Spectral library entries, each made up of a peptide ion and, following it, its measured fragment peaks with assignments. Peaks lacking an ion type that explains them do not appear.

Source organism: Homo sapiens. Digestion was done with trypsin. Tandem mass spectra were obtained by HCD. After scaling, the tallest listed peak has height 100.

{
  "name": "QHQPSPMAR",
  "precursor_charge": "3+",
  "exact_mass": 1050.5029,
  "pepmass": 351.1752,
  "mz_array": [158.093, 175.119, 201.106, 229.101, 229.130, 237.629, 246.156, 248.114, 249.098, 266.125, 280.633, 281.124, 300.138, 321.155, 360.170, 376.173, 377.157, 377.196, 394.183, 457.223, 474.249, 561.282],
  "intensity_array": [4, 22, 11, 7, 7, 8, 12, 13, 26, 26, 3, 5, 3, 3, 6, 13, 25, 25, 39, 10, 100, 3],
  "assignment": ["y1-NH3+", "y1+", "int PM-CO", "int PM", "y2-NH3+", "y4++", "y2+", "b2-H2O+", "b2-NH3+", "b2+", "b5-H2O++", "b5-NH3++", "int PMA", "y6-NH3++", "y3-NH3+", "b3-H2O+", "b3-NH3+", "y3+", "b3+", "y4-NH3+", "y4+", "y5+"]
}
ID confidence: secure, 99%